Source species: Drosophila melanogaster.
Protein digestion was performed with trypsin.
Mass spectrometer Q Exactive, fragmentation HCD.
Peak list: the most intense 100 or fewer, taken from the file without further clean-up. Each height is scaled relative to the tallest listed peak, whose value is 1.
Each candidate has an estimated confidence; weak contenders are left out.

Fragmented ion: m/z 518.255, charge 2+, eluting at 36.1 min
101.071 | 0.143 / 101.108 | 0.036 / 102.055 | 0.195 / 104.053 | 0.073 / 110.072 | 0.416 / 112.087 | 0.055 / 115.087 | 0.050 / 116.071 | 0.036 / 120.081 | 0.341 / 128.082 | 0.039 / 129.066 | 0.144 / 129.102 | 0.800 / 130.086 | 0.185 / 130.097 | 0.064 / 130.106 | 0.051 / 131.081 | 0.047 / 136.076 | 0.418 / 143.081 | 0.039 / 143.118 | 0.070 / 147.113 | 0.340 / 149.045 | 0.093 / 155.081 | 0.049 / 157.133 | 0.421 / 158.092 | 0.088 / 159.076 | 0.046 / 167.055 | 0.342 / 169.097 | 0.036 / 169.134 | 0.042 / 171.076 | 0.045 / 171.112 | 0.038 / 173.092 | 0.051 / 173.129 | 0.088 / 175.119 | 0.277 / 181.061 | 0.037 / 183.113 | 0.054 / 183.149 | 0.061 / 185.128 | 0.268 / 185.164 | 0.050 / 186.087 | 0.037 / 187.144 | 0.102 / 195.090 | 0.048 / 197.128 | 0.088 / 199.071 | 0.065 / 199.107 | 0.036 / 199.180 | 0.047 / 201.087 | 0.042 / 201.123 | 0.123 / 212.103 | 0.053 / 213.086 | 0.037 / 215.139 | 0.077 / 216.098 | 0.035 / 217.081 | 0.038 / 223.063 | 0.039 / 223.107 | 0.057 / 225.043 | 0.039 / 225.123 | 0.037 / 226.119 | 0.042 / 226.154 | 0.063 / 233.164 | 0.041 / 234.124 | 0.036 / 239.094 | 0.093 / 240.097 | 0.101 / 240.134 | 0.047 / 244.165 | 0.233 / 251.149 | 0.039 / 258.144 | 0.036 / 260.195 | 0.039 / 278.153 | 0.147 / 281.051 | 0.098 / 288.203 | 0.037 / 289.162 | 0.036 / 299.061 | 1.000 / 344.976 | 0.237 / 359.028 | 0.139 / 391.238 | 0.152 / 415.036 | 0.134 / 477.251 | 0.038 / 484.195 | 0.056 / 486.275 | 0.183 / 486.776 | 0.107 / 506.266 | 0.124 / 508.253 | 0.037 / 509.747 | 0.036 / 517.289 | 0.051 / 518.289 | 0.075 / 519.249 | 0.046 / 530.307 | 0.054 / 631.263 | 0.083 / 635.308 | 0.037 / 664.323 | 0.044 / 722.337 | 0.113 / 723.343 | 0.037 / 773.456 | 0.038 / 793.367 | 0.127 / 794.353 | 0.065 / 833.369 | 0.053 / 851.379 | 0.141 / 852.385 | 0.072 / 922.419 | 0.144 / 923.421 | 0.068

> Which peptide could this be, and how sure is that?
1) LAESEN[Deamidated]LMK - 0.99

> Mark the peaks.
147.113 y1, 278.153 y2, 391.238 y3, 506.266 y4, 635.308 y5, 722.337 y6, 851.379 y7, 922.419 y8, 185.128 b2, 129.102 y1-H2O, 130.086 y1-NH3, 833.369 y7-H2O, 157.133 a2, 509.747 p-NH3++, 101.108 K immonium, 102.055 E immonium, 104.053 M immonium, 130.106 y1-H2O M+1, 723.343 y6 M+1, 852.385 y7 M+1, 923.421 y8 M+1

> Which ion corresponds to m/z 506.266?
The identity of the m/z 506.266 peak is y4: the last 4 residues (NLMK), charge 1+.